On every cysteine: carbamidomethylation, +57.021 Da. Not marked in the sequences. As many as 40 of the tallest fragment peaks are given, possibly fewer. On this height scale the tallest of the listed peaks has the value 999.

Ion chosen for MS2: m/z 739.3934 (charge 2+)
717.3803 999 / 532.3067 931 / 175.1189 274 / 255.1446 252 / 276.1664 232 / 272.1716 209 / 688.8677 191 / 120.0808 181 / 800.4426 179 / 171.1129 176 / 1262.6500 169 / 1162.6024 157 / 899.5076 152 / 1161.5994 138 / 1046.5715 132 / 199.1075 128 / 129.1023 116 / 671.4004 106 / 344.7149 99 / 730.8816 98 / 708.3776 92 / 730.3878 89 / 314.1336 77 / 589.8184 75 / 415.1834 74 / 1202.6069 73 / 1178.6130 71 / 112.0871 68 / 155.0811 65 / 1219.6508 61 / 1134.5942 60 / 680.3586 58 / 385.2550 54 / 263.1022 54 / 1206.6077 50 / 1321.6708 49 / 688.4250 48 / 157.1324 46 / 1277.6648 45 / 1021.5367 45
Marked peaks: 175.12 (y1), 272.17 (y2), 385.26 (y3), 688.43 (y5), 532.31 (y8++), 589.82 (y9++), 688.87 (y11++), 199.11 (b2), 415.18 (b4), 1206.61 (b10), 255.14 (y2-NH3), 671.40 (y5-NH3), 800.44 (y6-NH3), 899.51 (y7-NH3), 1046.57 (y8-NH3), 1161.60 (y9-NH3), 1262.65 (y10-NH3), 680.36 (y11-NH3++), 171.11 (a2), 1178.61 (a10), 730.39 (p-H2O++), 730.88 (p-NH3++), 263.10 (internal DF), 314.13 (internal PTD), 112.09 (imm R-NH3), 120.08 (imm F), 1162.60 (y9-NH3 13C)
First choice: TPTDFVERFLPR, 99%
Chemical formula: C68H104N18O19; Precursor error: -0.2 ppm; Share of listed intensity explained: 68%; Measured neutral mass: 1476.772 Da

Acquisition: The fragmentation method was HCD. The sample consists of synthetic peptides.